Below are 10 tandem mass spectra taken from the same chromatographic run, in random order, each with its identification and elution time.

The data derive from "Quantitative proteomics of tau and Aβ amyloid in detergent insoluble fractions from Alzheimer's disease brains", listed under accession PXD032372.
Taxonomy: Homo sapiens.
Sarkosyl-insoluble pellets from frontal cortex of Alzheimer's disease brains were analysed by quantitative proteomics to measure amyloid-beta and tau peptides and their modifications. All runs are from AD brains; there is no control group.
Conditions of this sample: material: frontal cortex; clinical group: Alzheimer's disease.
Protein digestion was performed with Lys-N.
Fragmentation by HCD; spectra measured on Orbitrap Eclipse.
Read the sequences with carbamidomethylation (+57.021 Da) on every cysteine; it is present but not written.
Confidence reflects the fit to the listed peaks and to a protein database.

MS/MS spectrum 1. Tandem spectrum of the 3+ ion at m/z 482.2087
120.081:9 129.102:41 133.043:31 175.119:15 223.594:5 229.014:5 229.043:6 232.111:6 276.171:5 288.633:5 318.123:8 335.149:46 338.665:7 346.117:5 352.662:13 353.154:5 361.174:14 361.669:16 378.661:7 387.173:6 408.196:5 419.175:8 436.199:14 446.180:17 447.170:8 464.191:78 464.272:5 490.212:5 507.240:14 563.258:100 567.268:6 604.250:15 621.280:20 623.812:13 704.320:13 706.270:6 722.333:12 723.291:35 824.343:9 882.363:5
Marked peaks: 175.12: y1 +R; 335.15: y2 +C; 464.19: y3 +E; 563.26: y4 +V; 723.29: y5 +C; 824.34: y6 +T; 276.17: b2 +KF; 436.20: b3 +C; 507.24: b4 +A; 621.28: b5 +N; 722.33: b6 +T; 361.67: b6^2+; 882.36: b7 +C; 318.12: y2-NH3; 446.18: y3-H2O; 447.17: y3-NH3; 223.59: y3-H2O^2+; 706.27: y5-NH3; 419.18: b3-NH3; 490.21: b4-NH3; 604.25: b5-NH3; 704.32: b6-H2O; 352.66: b6-H2O^2+; 353.15: b6-NH3^2+; 346.12: internal CAN; 120.08: immonium F; 133.04: immonium C(cam)
Best candidate: KFCANTCVECR (99%)
Elution time: 26.2 minutes

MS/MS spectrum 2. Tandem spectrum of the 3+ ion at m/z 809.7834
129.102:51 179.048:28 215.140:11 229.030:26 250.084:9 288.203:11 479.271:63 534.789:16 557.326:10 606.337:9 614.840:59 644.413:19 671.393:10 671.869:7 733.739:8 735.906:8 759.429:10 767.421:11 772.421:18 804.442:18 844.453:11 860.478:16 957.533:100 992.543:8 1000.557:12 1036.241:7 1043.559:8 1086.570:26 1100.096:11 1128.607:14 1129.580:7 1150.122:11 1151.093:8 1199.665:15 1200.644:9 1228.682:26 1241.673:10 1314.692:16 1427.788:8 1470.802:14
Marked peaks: 288.20: y2 +RI; 644.41: y5 +KVE; 759.43: y6 +D; 860.48: y7 +T; 957.53: y8 +P; 479.27: y8^2+; 1086.57: y9 +E; 1199.67: y10 +I; 1314.69: y11 +D; 1427.79: y12 +I; 992.54: y17^2+; 1150.12: y20^2+ +TLT; 1000.56: b9; 557.33: b10^2+ +I; 1228.68: b11 +D; 614.84: b11^2+; 671.39: b12^2+ +I; 1470.80: b13 +E; 735.91: b13^2+; 534.79: y9-H2O^2+; 606.34: b11-NH3^2+; 215.14: internal TL
Best candidate: KTLTGKEIEIDIEPTDKVERI (99%)
Elution time: 62.8 minutes

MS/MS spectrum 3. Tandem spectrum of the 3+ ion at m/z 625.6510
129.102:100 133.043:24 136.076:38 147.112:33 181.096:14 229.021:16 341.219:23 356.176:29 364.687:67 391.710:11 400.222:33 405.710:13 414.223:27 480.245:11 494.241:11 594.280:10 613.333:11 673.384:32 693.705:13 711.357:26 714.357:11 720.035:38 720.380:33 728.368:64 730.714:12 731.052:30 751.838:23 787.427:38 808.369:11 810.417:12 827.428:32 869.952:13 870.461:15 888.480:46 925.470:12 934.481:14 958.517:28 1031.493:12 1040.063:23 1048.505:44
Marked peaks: 147.11: y1 +K; 673.38: y6; 787.43: y7 +N; 888.48: y8 +T; 1048.51: y9 +C; 613.33: b5; 728.37: b6 +D; 364.69: b6^2+; 827.43: b7 +V; 414.22: b7^2+; 494.24: b8^2+ +C; 751.84: b13^2+; 808.37: b14^2+ +L; 129.10: y1-H2O; 870.46: y8-H2O; 1031.49: y9-NH3; 356.18: b6-NH3^2+; 810.42: b7-NH3; 405.71: b7-NH3^2+; 133.04: immonium C(cam)
Best candidate: KDRVNDVCTNGQDLIK (99%)
Elution time: 37.0 minutes

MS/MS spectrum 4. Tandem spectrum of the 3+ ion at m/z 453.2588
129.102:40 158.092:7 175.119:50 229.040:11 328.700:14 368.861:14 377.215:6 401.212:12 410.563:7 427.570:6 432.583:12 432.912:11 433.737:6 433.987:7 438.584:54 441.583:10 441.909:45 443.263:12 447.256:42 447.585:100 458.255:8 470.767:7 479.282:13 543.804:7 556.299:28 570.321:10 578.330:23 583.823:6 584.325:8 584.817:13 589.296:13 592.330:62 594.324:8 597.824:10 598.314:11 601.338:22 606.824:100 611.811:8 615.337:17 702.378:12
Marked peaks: 175.12: y1 +R; 401.21: y3 +PE; 589.30: y5 +ST; 702.38: y6 +I; 458.26: y8^2+ +GR; 615.34: y11^2+ +TGR; 410.56: y11^3+; 328.70: b6^2+; 479.28: b9^2+ +IST; 592.33: b11^2+ +PE; 158.09: y1-NH3; 556.30: y10-NH3^2+; 606.82: y11-NH3^2+; 470.77: b9-NH3^2+; 583.82: b11-NH3^2+; 447.26: precursor-H2O^3+; 447.59: precursor-NH3^3+; 584.33: b11-NH3^2+ M+1
Best candidate: KTGRGRISTPER (99%)
Elution time: 15.9 minutes

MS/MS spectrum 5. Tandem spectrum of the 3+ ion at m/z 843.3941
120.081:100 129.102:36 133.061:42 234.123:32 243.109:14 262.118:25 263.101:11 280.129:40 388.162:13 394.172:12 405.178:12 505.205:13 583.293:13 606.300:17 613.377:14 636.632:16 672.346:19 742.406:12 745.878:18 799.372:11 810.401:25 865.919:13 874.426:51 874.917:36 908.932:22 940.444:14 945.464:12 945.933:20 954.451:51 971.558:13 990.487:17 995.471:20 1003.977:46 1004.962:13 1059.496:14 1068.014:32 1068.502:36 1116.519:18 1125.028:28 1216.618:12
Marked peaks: 133.06: y1 +N; 280.13: y2 +F; 394.17: y3 +N; 613.38: b6; 742.41: b7 +E; 971.56: b9 +TK; 672.35: b12^2+ +DEQ; 745.88: b13^2+ +F; 810.40: b14^2+ +E; 874.43: b15^2+ +Q; 954.45: b16^2+ +C; 1003.98: b17^2+ +V; 1068.01: b18^2+ +Q; 1125.03: b19^2+ +N; 262.12: y2-H2O; 263.10: y2-NH3; 505.21: y4-NH3; 865.92: b15-NH3^2+; 945.93: b16-NH3^2+; 995.47: b17-NH3^2+; 1059.50: b18-NH3^2+; 1116.52: b19-NH3^2+; 243.11: internal QN; 388.16: internal QCV; 405.18: internal EQF; 120.08: immonium F
Best candidate: KLGKADETKDEQFEQCVQNFN (99%)
Elution time: 50.5 minutes

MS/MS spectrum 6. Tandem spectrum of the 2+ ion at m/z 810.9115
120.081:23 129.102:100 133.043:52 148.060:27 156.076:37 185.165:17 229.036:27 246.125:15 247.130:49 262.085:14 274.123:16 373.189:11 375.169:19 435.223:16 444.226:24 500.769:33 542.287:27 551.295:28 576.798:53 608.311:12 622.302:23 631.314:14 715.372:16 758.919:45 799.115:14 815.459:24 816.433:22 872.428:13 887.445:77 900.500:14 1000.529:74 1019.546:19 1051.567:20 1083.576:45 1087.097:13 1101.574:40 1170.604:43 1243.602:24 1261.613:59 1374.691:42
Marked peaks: 148.06: y1 +E; 247.13: y2 +V; 715.37: b7; 887.45: b9 +TA; 444.23: b9^2+; 1000.53: b10 +L; 500.77: b10^2+; 1101.57: b11 +T; 551.30: b11^2+; 1261.61: b12 +C; 631.31: b12^2+; 1374.69: b13 +L; 435.22: b9-H2O^2+; 1083.58: b11-H2O; 542.29: b11-H2O^2+; 1243.60: b12-H2O; 622.30: b12-H2O^2+; 246.13: internal CL-CO; 262.09: internal TC; 274.12: internal CL; 373.19: internal CLV; 375.17: internal LTC; 133.04: immonium C(cam)
Best candidate: KVGEATETALTCLVE (99%)
Elution time: 75.0 minutes

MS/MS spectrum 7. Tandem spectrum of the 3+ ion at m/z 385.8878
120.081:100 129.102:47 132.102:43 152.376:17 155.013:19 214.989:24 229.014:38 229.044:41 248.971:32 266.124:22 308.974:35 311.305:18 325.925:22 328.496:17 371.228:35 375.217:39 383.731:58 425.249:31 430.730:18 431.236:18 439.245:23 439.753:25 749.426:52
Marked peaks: 132.10: y1 +L; 371.23: b3 +KEL; 749.43: b6 +LQH; 375.22: b6^2+; 439.25: b7^2+ +Q; 430.73: b7-NH3^2+; 120.08: immonium F; 431.24: b7-NH3^2+ M+1
Best candidate: KELLQHQFL (98%)
Elution time: 52.0 minutes

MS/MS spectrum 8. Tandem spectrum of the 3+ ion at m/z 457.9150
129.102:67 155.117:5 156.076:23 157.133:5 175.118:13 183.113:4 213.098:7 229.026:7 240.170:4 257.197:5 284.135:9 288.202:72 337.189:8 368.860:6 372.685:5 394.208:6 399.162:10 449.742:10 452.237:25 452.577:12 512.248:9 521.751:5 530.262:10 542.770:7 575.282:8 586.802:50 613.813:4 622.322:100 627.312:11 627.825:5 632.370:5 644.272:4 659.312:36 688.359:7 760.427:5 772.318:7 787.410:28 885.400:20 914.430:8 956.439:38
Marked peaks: 175.12: y1 +R; 288.20: y2 +L; 337.19: y5^2+ +NRD; 530.26: y8^2+ +QEE; 586.80: y9^2+ +L; 622.32: y10^2+ +A; 542.77: b9^2+; 914.43: y7-NH3; 521.75: y8-NH3^2+; 613.81: y10-NH3^2+; 183.11: b2-NH3; 452.24: precursor-NH3^3+
Best candidate: KALQEENRDLR (99%)
Elution time: 19.8 minutes

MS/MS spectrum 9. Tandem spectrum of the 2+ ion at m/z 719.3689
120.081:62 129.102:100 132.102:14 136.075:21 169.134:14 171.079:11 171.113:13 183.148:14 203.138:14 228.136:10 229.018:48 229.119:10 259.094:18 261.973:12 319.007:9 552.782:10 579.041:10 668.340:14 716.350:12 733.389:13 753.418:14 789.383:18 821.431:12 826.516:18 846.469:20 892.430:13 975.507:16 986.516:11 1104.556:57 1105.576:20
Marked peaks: 132.10: y1 +L; 203.14: y2 +A; 733.39: b6; 846.47: b7 +I; 975.51: b8 +E; 1104.56: b9 +E; 552.78: b9^2+; 716.35: b6-NH3; 120.08: immonium F
Best candidate: KFLQDTIEEMAL (99%)
Elution time: 93.9 minutes

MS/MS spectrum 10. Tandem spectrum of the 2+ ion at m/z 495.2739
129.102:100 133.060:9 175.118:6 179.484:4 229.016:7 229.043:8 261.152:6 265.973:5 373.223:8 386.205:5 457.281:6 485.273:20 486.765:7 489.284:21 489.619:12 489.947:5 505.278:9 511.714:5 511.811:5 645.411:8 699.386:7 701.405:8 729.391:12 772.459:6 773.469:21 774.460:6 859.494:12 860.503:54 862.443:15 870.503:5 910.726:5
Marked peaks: 133.06: y1 +N; 261.15: y2 +K; 505.28: y4 +PF; 386.21: b4; 485.27: b5 +V; 729.39: b7 +PF; 486.77: precursor-NH3^2+
Best candidate: KGEAVPFKN (99%)
Elution time: 24.5 minutes